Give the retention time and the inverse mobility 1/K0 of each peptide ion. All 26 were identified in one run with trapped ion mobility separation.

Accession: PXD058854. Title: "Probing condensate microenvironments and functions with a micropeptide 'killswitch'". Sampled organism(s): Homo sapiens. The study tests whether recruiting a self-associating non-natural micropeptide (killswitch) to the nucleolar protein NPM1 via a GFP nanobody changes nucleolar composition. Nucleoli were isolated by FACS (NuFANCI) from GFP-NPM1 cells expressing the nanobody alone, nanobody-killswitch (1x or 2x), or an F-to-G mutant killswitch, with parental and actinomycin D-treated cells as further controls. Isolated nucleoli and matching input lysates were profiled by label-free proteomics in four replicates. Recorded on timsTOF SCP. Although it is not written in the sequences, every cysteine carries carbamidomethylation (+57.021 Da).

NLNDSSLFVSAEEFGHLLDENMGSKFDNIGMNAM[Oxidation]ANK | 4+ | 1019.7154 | 61.9 min | 1.220
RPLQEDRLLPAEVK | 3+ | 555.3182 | 27.4 min | 0.865
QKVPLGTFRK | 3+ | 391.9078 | 17.3 min | 0.737
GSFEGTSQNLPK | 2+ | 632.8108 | 20.6 min | 0.986
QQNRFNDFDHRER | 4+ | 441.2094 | 13.5 min | 0.745
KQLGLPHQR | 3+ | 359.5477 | 12.9 min | 0.706
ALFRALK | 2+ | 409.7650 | 23.7 min | 0.783
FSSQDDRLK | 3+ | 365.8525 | 13.2 min | 0.679
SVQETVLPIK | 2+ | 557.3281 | 32.9 min | 0.873
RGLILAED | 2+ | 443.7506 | 29.1 min | 0.789
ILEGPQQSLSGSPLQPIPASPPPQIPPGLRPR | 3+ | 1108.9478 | 46.8 min | 1.098
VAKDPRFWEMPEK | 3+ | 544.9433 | 29.0 min | 0.806
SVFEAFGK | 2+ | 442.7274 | 33.1 min | 0.760
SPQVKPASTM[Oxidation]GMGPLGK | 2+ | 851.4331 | 22.7 min | 1.086
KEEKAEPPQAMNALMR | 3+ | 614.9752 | 26.1 min | 0.820
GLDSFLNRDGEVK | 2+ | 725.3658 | 32.6 min | 1.027
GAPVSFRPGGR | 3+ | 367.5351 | 18.7 min | 0.698
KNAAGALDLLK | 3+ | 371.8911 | 30.9 min | 0.696
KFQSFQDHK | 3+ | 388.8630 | 12.2 min | 0.680
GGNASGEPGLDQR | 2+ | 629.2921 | 13.7 min | 0.903
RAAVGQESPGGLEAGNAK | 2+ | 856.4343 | 15.8 min | 1.081
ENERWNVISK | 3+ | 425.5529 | 22.2 min | 0.687
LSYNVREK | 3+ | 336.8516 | 14.2 min | 0.661
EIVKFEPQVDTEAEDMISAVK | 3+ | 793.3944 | 46.3 min | 1.034
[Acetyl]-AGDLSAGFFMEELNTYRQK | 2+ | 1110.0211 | 57.6 min | 1.400
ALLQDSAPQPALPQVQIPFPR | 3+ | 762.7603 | 54.0 min | 0.899